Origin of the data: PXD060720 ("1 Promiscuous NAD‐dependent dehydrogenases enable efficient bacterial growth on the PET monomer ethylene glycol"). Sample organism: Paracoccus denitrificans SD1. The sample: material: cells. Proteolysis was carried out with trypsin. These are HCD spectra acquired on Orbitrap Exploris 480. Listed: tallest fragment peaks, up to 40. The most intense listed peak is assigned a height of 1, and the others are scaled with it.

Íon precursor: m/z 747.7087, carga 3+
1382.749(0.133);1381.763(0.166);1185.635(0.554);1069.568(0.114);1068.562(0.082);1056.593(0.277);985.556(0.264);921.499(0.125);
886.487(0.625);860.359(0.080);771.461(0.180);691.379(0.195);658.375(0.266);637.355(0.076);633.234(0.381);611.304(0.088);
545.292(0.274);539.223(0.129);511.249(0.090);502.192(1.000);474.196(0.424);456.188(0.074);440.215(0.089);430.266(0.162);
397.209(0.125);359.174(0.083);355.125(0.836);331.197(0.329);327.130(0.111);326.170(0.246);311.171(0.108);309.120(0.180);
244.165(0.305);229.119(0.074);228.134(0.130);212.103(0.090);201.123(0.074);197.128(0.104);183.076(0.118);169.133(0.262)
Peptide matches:
1. [Gln->pyro-Glu]-QAGDFMLNPVEAVDLIDVSPK (prob. 99%)
Chemical formula: C100H157N23O33S
Calculated monoisotopic mass: 2240.1035 Da
Mass error: +0.3 ppm
Share of listed intensity explained: 89%
Protein match: DNA-directed RNA polymerase subunit beta (rpoB, A1B015)
Location: 662-682
Species: Paracoccus denitrificans
Measured neutral mass: 2240.104 Da
Stretches of unproven order: Q1-A2, G3-D4, L7-N8, P9-V10, P20-K21
Peak assignments:
1382.749(0.133) [n/a];1381.763(0.166) [y13];1185.635(0.554) [y11];1069.568(0.114) [n/a];1068.562(0.082) [n/a];1056.593(0.277) [y10];985.556(0.264) [y9];921.499(0.125) [n/a];
886.487(0.625) [y8];860.359(0.080) [b8];771.461(0.180) [y7];691.379(0.195) [y13^2];658.375(0.266) [y6];637.355(0.076) [n/a];633.234(0.381) [b6];611.304(0.088) [int PVEAVD];
545.292(0.274) [y5];539.223(0.129) [n/a];511.249(0.090) [n/a];502.192(1.000) [b5];474.196(0.424) [a5];456.188(0.074) [n/a];440.215(0.089) [int NPVE];430.266(0.162) [y4];
397.209(0.125) [int PVEA];359.174(0.083) [int MLN];355.125(0.836) [b4];331.197(0.329) [y3];327.130(0.111) [a4];326.170(0.246) [int PVE];311.171(0.108) [int NPV];309.120(0.180) [n/a];
244.165(0.305) [y2];229.119(0.074) [int VE];228.134(0.130) [int LN];212.103(0.090) [a3];201.123(0.074) [int VE-28];197.128(0.104) [int PV];183.076(0.118) [b2];169.133(0.262) [int PV-28]